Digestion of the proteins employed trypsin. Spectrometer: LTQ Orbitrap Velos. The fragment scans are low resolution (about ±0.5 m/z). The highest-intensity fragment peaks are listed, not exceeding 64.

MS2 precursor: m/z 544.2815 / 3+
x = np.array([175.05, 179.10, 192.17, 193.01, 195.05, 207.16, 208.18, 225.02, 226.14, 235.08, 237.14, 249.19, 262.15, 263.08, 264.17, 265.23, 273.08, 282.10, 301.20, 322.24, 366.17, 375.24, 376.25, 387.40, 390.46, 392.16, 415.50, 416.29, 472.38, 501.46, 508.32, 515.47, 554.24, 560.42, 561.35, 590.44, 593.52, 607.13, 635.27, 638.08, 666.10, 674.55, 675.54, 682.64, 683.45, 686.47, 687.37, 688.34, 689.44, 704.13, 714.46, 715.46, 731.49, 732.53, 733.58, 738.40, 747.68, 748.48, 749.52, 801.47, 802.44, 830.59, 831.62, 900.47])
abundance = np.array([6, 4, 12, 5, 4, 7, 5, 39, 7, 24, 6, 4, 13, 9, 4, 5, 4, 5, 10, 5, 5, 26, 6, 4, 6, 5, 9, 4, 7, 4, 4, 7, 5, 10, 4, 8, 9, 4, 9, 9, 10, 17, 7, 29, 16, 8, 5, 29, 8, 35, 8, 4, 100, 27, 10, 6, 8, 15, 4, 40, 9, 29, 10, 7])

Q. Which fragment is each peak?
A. {"262.15": "y2 +SR", "375.24": "y3 +L", "560.42": "y4 +K[+57.0215]", "674.55": "y5 +N", "731.49": "y6 +G", "830.59": "y7 +V", "472.38": "y8²⁺ +L", "704.13": "y12²⁺", "225.02": "b2 +SH", "282.10": "b3 +G", "688.34": "b6 +QDY", "801.47": "b7 +L", "900.47": "b8 +V", "714.46": "y6-NH3", "207.16": "b2-H2O", "508.32": "b5-NH3", "376.25": "y3 isotope", "561.35": "y4 isotope", "689.44": "b6 isotope", "715.46": "y6-NH3 isotope", "732.53": "y6 isotope", "802.44": "b7 isotope", "831.62": "y7 isotope"}

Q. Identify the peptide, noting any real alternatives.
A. SHGQDYLVGNK[+57.0215]LSR
Certainty: 90%